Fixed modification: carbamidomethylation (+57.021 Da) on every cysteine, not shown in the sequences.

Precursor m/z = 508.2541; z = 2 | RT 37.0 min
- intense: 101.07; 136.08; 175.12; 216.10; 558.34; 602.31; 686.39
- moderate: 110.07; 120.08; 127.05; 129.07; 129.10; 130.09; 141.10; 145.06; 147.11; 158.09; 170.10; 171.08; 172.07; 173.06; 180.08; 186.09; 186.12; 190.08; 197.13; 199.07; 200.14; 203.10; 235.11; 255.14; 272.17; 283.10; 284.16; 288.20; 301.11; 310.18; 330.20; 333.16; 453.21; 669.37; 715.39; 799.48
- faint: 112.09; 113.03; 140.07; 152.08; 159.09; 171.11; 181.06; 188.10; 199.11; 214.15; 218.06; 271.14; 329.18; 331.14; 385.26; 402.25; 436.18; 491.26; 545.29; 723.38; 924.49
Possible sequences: {"DGQIGCIPR": "near certain, 99%"}
Modified residues: only the fixed ones; Mass error: +2.0 ppm; Matched intensity: 33%; Bond coverage: 7 of 8; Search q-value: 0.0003; Protein: CCN family member 3 (CCN3, A0A9L0RFQ0); Location: 135-143; Measured neutral mass: 1014.494 Da
Matched peaks:
- imm(Q), 101.07
- imm(R-NH3), 112.09
- a2, 145.06
- y1-NH3, 158.09
- b2, 173.06
- y1, 175.12
- y2-NH3, 255.14
- y2, 272.17
- b3-H2O, 283.10
- b3, 301.11
- int IGC, 331.14
- y3, 385.26
- b5-H2O, 453.21
- y4, 545.29
- y5, 602.31
- y6, 715.39
Likely interfering peptide: TNIQGVNLR/2 at m/z 507.79, with b2 216.10, y2 288.20, b3 329.18, y3 402.25, y5 558.34, y6 686.39, y7 799.48

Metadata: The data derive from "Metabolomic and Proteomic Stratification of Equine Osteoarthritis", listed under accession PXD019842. Sample: Equus caballus. Sample conditions: material: synovial fluid; extract: ProteoMiner depleted. Digestion enzyme: trypsin. Run on Q Exactive.